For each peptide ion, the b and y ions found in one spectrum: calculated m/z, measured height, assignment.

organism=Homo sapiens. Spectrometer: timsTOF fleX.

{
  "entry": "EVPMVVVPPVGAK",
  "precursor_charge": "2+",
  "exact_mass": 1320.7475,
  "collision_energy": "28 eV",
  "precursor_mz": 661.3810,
  "mz_values": [229.12, 326.17, 457.21, 471.29, 556.28, 568.35, 655.35, 667.41, 754.42, 766.48, 865.55, 996.59, 1093.64],
  "intensity_values": [25, 15, 26, 23, 56, 100, 17, 59, 18, 48, 39, 15, 13],
  "annotation": ["b2", "b3", "b4", "y5", "b5", "y6", "b6", "y7", "b7", "y8", "y9", "y10", "y11"]
}

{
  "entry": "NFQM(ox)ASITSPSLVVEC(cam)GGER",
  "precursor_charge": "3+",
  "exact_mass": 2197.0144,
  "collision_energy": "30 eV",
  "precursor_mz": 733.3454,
  "mz_values": [578.24, 601.80, 645.31, 695.28, 707.28, 806.35, 808.37, 905.41, 968.96, 996.45],
  "intensity_values": [59, 71, 66, 72, 100, 48, 19, 89, 39, 19],
  "annotation": ["y5", "y11++", "y12++", "b6", "y6", "y7", "b7", "y8", "y18++", "b9"]
}

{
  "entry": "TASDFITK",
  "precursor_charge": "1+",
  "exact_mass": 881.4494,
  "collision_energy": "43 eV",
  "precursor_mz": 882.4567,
  "mz_values": [361.24, 375.15, 508.31, 522.22, 623.34, 635.30, 710.37, 736.35],
  "intensity_values": [7, 19, 47, 100, 7, 27, 51, 27],
  "annotation": ["y3", "b4", "y4", "b5", "y5", "b6", "y6", "b7"]
}

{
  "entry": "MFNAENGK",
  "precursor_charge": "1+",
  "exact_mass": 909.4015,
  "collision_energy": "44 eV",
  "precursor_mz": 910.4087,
  "mz_values": [318.18, 393.16, 447.22, 464.20, 518.26, 593.24, 632.30, 707.28, 764.30, 779.37],
  "intensity_values": [67, 35, 37, 100, 73, 22, 55, 39, 50, 60],
  "annotation": ["y3", "b3", "y4", "b4", "y5", "b5", "y6", "b6", "b7", "y7"]
}